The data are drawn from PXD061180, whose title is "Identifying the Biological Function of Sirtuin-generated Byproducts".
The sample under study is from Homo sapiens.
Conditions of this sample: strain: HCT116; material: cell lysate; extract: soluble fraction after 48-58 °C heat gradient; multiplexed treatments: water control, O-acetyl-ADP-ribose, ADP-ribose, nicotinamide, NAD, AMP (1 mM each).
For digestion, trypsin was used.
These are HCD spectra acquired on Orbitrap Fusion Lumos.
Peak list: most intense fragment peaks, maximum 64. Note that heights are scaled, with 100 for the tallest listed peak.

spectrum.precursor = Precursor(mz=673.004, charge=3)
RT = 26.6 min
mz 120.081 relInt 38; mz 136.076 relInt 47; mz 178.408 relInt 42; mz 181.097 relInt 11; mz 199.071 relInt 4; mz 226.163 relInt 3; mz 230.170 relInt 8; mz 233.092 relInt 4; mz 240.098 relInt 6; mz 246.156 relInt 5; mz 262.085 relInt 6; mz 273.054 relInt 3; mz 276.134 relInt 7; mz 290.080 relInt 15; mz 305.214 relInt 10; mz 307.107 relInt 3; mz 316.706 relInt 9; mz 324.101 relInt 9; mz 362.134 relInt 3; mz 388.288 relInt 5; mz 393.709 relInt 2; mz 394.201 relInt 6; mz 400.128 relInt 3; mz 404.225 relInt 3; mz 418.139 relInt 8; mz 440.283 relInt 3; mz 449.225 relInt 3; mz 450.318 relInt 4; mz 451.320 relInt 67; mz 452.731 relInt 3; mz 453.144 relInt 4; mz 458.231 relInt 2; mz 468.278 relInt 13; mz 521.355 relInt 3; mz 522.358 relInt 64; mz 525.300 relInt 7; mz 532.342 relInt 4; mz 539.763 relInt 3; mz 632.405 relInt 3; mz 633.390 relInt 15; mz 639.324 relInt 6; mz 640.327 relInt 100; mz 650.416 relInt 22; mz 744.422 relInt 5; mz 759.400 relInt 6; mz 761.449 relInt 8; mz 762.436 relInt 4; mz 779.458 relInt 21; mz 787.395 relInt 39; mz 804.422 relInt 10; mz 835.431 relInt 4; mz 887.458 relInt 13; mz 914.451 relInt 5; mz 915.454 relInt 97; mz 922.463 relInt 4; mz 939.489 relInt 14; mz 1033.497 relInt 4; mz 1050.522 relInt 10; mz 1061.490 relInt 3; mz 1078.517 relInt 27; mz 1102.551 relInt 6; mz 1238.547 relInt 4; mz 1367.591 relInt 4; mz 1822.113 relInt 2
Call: (tmtpro)-YGDFQYC(cam)EQAK(tmtpro)
Match probability: 99%
Modified residues: a TMTpro tag on the N-terminus, carbamidomethylation on C7 and a TMTpro tag on K11; Chemical formula: C78[13C]14H135N17[15N]4O27S; Calculated mass: 2015.9908 Da; Cleavages seen: 10 of 10; Protein match: E3 ubiquitin-protein ligase UBR2 (UBR2, Q8IWV8)
Explained peaks: immonium F (120.081), immonium Y (136.076), y1 2+ (226.163), int(C(cam)E-CO) (262.085), int(FQ) (276.134), int(C(cam)E) (290.080), cleaved tag (305.214), int(YC(cam)) (324.101), int(C(cam)EQ-H2O) (400.128), int(C(cam)EQ) (418.139), a1 (440.283), y1 (451.320), int(YC(cam)E) (453.144), b1 (468.278), y2 (522.358), b2 (525.300), y3-H2O (632.405), y3-NH3 (633.390), b3 (640.327), y3 (650.416), a4 (759.400), y4-H2O (761.449), y4-NH3 (762.436), y4 (779.458), b4 (787.395), a5 (887.458), b5 (915.454), y5-NH3 (922.463), y5 (939.489), a6 (1050.522), b6-NH3 (1061.490), b6 (1078.517), y6 (1102.551), b7 (1238.547), b8 (1367.591)